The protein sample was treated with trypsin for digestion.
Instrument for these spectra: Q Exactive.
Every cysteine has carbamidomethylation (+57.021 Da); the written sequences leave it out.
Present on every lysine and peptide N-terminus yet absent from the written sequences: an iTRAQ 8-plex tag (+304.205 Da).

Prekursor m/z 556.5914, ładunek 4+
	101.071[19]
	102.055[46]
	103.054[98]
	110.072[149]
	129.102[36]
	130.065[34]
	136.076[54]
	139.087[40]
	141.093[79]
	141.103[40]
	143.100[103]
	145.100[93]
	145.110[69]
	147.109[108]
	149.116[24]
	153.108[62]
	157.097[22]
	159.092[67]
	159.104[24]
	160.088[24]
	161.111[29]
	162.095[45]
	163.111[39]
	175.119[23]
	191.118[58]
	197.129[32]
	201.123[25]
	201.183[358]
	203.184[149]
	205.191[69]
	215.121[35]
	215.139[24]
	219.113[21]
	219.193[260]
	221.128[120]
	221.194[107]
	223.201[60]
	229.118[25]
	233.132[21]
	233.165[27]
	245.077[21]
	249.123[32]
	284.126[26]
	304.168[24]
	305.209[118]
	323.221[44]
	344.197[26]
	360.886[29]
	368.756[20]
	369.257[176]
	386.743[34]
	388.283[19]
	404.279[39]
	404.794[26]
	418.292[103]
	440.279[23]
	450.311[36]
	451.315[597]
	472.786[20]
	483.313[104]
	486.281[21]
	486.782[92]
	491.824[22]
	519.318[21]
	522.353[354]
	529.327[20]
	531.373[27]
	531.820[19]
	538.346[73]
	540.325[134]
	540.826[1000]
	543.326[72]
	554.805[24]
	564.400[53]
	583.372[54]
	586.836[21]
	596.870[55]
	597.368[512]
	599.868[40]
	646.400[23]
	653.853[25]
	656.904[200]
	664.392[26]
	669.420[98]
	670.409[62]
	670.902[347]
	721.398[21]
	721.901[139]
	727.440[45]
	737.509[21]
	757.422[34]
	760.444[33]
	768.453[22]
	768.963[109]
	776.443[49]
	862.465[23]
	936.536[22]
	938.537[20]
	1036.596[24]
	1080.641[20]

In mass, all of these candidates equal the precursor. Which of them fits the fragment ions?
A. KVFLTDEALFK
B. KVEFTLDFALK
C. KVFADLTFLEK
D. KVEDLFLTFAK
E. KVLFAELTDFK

The answer is D.

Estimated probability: 0.99
Matched peaks:
ion	m/z
immonium E	102.055
int(FA-CO)	191.118
int(LT-H2O)	197.129
int(VE-CO)	201.123
int(LT)	215.139
int(FA)	219.113
int(TF-CO)	221.128
int(VE)	229.118
int(ED)	245.077
int(TF)	249.123
whole tag	305.209
b1(2+)	369.257
y1	451.315
b3(2+)	483.313
y2	522.353
b4-H2O(2+)	531.820
b4(2+)	540.826
b5(2+)	597.368
y3	669.420
b6(2+)	670.902
b7(2+)	727.440
b1	737.509
b8-H2O(2+)	768.963
b4	1080.641